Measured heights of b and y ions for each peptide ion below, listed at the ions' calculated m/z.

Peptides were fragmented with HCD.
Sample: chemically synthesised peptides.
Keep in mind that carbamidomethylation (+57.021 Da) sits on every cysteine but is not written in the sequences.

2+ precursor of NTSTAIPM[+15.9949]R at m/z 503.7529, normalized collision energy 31
-----
175.119  7 [y1]
216.098  62 [b2]
266.649  1 [y4++]
303.130  4 [b3]
419.207  100 [y3]
475.215  3 [b5]
532.291  31 [y4]
603.328  40 [y5]
704.376  41 [y6]
791.408  62 [y7]
892.456  2 [y8]
-----

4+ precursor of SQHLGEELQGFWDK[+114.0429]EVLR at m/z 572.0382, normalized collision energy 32
-----
175.119  30 [y1]
216.098  3 [b2]
288.203  33 [y2]
326.656  6 [b6++]
353.157  27 [b3]
379.730  10 [y5++]
387.271  36 [y3]
391.177  20 [b7++]
437.243  6 [y6++]
447.719  7 [b8++]
466.241  23 [b4]
511.749  2 [b9++]
516.314  52 [y4]
523.262  14 [b5]
530.283  50 [y7++]
540.259  2 [b10++]
603.817  18 [y8++]
607.304  1 [y14+++]
632.328  27 [y9++]
652.305  36 [b6]
696.357  7 [y10++]
752.899  4 [y11++]
758.452  33 [y5]
764.347  5 [b13++]
781.348  100 [b7]
817.420  8 [y12++]
873.479  59 [y6]
894.432  21 [b8]
1022.490  2 [b9]
1059.558  28 [y7]
1079.512  3 [b10]
1206.627  5 [y8]
1226.580  1 [b11]
1263.648  8 [y9]
-----

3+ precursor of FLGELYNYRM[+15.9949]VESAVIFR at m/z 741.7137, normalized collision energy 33
-----
175.119  11 [y1]
261.160  31 [b2]
318.181  11 [b3]
322.187  3 [y2]
435.271  5 [y3]
447.224  6 [b4]
534.340  3 [y4]
605.377  3 [y5]
612.332  3 [y10++]
692.409  13 [y6]
693.864  5 [y11++]
750.885  11 [y12++]
821.452  8 [y7]
832.417  29 [y13++]
888.959  24 [y14++]
920.520  5 [y8]
953.480  10 [y15++]
981.991  100 [y16++]
1038.533  10 [y17++]
-----

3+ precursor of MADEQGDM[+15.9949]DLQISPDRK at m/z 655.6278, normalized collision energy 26
-----
203.085  30 [b2]
258.150  2 [y4++]
301.666  5 [y5++]
303.214  9 [y2]
318.112  17 [b3]
358.208  3 [y6++]
422.238  2 [y7++]
447.154  10 [b4]
478.780  4 [y8++]
515.294  15 [y4]
575.213  9 [b5]
602.326  28 [y5]
609.811  7 [y10++]
667.324  6 [y11++]
695.835  54 [y12++]
715.410  21 [y6]
747.261  2 [b7]
759.865  31 [y13++]
824.386  20 [y14++]
843.468  12 [y7]
881.899  100 [y15++]
917.418  60 [y16++]
956.552  4 [y8]
1009.324  10 [b9]
1122.408  3 [b10]
1250.466  3 [b11]
-----

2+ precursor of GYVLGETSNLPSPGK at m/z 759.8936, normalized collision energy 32
-----
147.113  25 [y1]
204.134  11 [y2]
221.092  89 [b2]
301.187  73 [y3]
320.160  78 [b3]
388.219  12 [y4]
485.272  92 [y5]
598.356  13 [y6]
712.399  11 [y7]
799.431  22 [y8]
900.479  35 [y9]
1029.521  15 [y10]
1034.515  5 [b10]
1086.543  100 [y11]
1199.627  48 [y12]
1298.695  7 [y13]
-----

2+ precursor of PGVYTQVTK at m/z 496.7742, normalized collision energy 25
-----
147.113  19 [y1]
155.081  63 [b2]
248.160  21 [y2]
254.150  53 [b3]
347.229  7 [y3]
417.213  12 [b4]
419.737  2 [y7++]
475.287  8 [y4]
518.261  4 [b5]
576.335  32 [y5]
646.320  8 [b6]
739.398  91 [y6]
745.388  17 [b7]
838.467  43 [y7]
846.436  7 [b8]
895.488  100 [y8]
-----

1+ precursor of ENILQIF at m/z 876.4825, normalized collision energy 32
-----
166.086  20 [y1]
244.093  75 [b2]
357.177  100 [b3]
470.261  25 [b4]
598.320  18 [b5]
711.404  9 [b6]
-----

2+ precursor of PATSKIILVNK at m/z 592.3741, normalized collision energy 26
-----
147.113  62 [y1]
169.097  49 [b2]
261.156  100 [y2]
270.145  34 [b3]
357.177  20 [b4]
360.224  30 [y3]
473.308  31 [y4]
485.272  33 [b5]
508.329  76 [y9++]
543.848  46 [y10++]
586.392  40 [y5]
598.356  33 [b6]
699.476  47 [y6]
711.440  33 [b7]
824.524  39 [b8]
827.571  15 [y7]
914.603  40 [y8]
923.592  71 [b9]
1015.651  56 [y9]
1037.635  16 [b10]
1086.688  21 [y10]
-----

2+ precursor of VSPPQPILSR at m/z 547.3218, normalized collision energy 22
-----
187.108  2 [b2]
454.272  100 [y8++]
497.788  4 [y9++]
585.372  1 [y5]
810.483  3 [y7]
907.536  2 [y8]
-----

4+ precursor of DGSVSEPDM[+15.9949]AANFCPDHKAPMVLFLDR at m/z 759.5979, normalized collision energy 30
-----
173.056  12 [b2]
175.119  19 [y1]
260.088  37 [b3]
359.156  7 [b4]
403.230  4 [y3]
446.188  4 [b5]
550.298  11 [y4]
575.231  2 [b6]
663.382  11 [y5]
663.871  21 [y11++]
750.360  14 [y19+++]
769.911  21 [y13++]
821.054  100 [y21+++]
849.926  11 [y14++]
893.078  5 [y23+++]
923.461  14 [y15++]
980.482  26 [y16++]
990.544  35 [y8]
1016.001  23 [y17++]
1051.519  18 [y18++]
1061.581  23 [y9]
1125.037  7 [y19++]
1182.550  5 [y20++]
1189.676  7 [y10]
1231.077  12 [y21++]
-----